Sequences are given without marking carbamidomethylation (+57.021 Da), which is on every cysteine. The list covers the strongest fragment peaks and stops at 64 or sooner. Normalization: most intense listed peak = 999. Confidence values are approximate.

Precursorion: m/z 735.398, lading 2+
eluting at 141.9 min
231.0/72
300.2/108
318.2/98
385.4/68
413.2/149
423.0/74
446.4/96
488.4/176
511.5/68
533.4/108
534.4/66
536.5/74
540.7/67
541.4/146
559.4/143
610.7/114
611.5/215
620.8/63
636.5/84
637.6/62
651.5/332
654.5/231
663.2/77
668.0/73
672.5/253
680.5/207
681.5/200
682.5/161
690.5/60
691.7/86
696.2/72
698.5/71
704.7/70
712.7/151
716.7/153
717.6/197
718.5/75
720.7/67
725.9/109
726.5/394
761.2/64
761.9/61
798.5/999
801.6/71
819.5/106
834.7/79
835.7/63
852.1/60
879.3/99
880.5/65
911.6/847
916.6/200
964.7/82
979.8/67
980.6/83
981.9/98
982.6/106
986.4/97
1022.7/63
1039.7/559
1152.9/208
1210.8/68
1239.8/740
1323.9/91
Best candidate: TESLQIFYDLLK
Posterior probability: 99%
Formula: C69H108N14O21
Matched intensity: 61%
Backbone bonds with an ion: 9 of 11
From protein: DNA polymerase III subunit delta (holA, P54459)
Position in protein: 232-243
Observed mass: 1468.781 Da
Interpreted peaks:
231.0/72 ?
300.2/108 b3-H2O
318.2/98 b3
385.4/68 ?
413.2/149 b4-H2O
423.0/74 ?
446.4/96 ?
488.4/176 y4
511.5/68 y8-H2O^2
533.4/108 ?
534.4/66 ?
536.5/74 ?
540.7/67 ?
541.4/146 b5-H2O
559.4/143 b5
610.7/114 ?
611.5/215 y10-H2O^2
620.8/63 ?
636.5/84 ?
637.6/62 ?
651.5/332 y5
654.5/231 b6-H2O
663.2/77 ?
668.0/73 ?
672.5/253 b6
680.5/207 ?
681.5/200 ?
682.5/161 ?
690.5/60 ?
691.7/86 ?
696.2/72 ?
698.5/71 ?
704.7/70 ?
712.7/151 ?
716.7/153 ?
717.6/197 ?
718.5/75 ?
720.7/67 ?
725.9/109 ?
726.5/394 precursor-H2O^2
761.2/64 ?
761.9/61 ?
798.5/999 y6
801.6/71 b7-H2O
819.5/106 b7
834.7/79 ?
835.7/63 ?
852.1/60 ?
879.3/99 ?
880.5/65 ?
911.6/847 y7
916.6/200 ?
964.7/82 ?
979.8/67 ?
980.6/83 ?
981.9/98 ?
982.6/106 b8
986.4/97 ?
1022.7/63 y8-NH3
1039.7/559 y8
1152.9/208 y9
1210.8/68 b10
1239.8/740 y10
1323.9/91 b11

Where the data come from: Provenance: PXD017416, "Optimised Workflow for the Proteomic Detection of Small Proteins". Organism of origin: Bacillus subtilis subsp. subtilis str. 168. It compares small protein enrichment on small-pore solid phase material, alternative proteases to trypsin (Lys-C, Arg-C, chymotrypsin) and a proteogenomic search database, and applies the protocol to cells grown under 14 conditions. Digestion enzyme: trypsin. Fragmentation was done with CID. Fragment m/z values are accurate only to about 0.5.